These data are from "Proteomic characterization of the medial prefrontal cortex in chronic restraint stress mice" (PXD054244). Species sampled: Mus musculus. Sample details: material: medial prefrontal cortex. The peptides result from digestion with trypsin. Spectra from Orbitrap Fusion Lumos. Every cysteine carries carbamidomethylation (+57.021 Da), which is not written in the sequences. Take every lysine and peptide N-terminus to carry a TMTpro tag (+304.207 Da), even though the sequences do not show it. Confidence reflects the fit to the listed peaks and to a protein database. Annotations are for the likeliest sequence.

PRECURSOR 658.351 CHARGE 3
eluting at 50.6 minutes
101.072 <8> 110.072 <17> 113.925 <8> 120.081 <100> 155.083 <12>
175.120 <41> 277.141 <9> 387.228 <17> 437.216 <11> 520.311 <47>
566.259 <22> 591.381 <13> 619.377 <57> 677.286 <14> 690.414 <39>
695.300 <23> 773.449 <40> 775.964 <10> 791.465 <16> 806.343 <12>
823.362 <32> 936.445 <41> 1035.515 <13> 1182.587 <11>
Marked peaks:
  175.120 y(1)+
  437.216 y(3)+
  566.259 y(4)+
  695.300 y(5)+
  823.362 y(6)+
  936.445 y(7)+
  1035.515 y(8)+
  1182.587 y(9)+
  520.311 b(3)+
  619.377 b(4)+
  690.414 b(5)+
  791.465 b(6)+
  677.286 y(5)-H2O+
  806.343 y(6)-NH3+
  773.449 b(6)-H2O+
  591.381 a(4)+
  101.072 imm Q
  120.081 imm F
Likeliest peptide: SAGVATFVLQEEFDR
How sure: uncertain, 50%
Other contenders: SAGVATFVIQEEFDR [uncertain, 50%]
These differ only by I and L, which have the same mass.
Observed mass: 1972.031 Da